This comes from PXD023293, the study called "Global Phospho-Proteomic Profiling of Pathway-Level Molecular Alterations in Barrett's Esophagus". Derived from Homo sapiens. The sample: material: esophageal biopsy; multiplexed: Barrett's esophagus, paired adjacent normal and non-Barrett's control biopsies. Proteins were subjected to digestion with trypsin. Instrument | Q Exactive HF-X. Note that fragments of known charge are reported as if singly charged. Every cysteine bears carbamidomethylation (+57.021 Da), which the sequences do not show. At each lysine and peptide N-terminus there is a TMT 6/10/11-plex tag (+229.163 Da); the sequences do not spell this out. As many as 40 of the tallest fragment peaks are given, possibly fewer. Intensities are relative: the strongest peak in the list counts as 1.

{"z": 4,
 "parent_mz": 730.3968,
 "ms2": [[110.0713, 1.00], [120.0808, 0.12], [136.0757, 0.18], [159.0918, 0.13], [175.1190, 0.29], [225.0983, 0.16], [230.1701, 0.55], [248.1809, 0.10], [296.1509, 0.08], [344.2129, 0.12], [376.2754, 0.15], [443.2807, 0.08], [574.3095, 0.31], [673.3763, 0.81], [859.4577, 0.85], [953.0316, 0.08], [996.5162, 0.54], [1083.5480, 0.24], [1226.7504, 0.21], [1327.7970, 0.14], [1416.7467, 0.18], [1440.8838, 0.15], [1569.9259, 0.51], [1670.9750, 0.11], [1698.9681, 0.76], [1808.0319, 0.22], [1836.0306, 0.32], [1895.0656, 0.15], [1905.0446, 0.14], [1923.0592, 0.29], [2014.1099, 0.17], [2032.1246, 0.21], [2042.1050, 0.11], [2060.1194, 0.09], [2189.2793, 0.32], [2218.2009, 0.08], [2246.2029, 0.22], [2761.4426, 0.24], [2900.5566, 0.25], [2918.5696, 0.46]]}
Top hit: NVTEPVKTLEEHSHWVWNVR (confidence 99%)
PTMs: only the fixed ones | Formula: C127[13C]8H206N34[15N]2O36 | Explained intensity: 84% | Cleavages seen: 14 of 19 | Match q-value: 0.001 | Protein: EARP and GARP complex-interacting protein 1 (EIPR1, Q53HC9) | Position in protein: 260-279 | Order not fixed by the main ion series: T3-E4, P5-K7, W17-V19
Annotated peaks:
imm(H) 110.0713
imm(W) 159.0918
y1 175.1190
int HS 225.0983
cleaved tag 230.1701
b1 344.2129
b2 443.2807
y4 574.3095
b4 673.3763
y6 859.4577
b13-H2O²⁺ 953.0316
y7 996.5162
y8 1083.5480
b7 1226.7504
b8 1327.7970
b9 1440.8838
b10 1569.9259
a11 1670.9750
b11 1698.9681
a12 1808.0319
b12 1836.0306
a13 1895.0656
b13-H2O 1905.0446
b13 1923.0592
a14 2032.1246
b14-H2O 2042.1050
b14 2060.1194
a15 2218.2009
b15 2246.2029
prec 2918.5696